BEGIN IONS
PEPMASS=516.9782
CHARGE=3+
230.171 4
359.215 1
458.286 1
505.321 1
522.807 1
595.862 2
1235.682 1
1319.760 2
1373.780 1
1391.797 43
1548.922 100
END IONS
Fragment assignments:
505.32 y_2
595.86 y_6²⁺
359.22 b_1
458.29 b_4²⁺
522.81 b_5²⁺
1548.92 p
230.17 intact tag
Assignment: (+229.16)-EQK(+229.16)AEEK(+229.16)
Estimated probability: 85%
Theoretical neutral mass: 1547.9128 Da | Backbone bonds with an ion: 3 of 6 | From protein: Monocarboxylate transporter 1 (Slc16a1, P53986) | Location: 444-450 | Protein's organism: Mus musculus | Neutral mass: 1547.913 Da | Residues the ladder does not order: Q2-A4, E6-K7

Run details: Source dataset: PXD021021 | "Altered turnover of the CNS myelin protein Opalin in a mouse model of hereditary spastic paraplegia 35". The sample originates from Mus musculus. Recorded for this sample: material: brain myelin; mixed conditions: wild type and FA2H knockout at 6, 13 and 17 months. Proteins were proteolysed with trypsin. Analysis was carried out on LTQ Orbitrap Velos. Fragments with a clear isotope pattern were recalculated as singly charged ions.